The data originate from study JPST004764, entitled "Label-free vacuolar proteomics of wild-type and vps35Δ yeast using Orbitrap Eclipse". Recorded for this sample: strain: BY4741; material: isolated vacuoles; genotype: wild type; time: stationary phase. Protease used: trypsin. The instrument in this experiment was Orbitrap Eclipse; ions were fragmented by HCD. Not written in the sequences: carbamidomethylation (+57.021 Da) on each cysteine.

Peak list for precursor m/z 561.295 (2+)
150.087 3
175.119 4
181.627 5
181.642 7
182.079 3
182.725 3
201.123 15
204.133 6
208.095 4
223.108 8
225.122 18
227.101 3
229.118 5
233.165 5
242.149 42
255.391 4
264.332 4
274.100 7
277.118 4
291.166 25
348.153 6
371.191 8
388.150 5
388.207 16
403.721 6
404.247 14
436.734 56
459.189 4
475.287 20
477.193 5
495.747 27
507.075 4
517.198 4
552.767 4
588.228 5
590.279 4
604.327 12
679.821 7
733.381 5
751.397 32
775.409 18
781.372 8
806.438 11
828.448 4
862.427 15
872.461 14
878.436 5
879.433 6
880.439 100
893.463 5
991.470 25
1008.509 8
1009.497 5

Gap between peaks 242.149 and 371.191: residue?
gap=129.042; residue=glutamate (E); residue mass=129.043

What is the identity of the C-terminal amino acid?
Residue: lysine (K).

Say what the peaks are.
y2 204.133
y3 291.166
y4 404.247
y5 475.287
y6 604.327
y7 751.397
y8 880.439
b2 242.149
b3 371.191
y7-H2O 733.381
y8-H2O 862.427
y9-NH3 991.470
y9-H2O++ 495.747
b2-NH3 225.122
int. LS 201.123
int. EF 277.118
int. FEA 348.153
int. EFEA 477.193

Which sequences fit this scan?
LQEFEALSGK - 0.99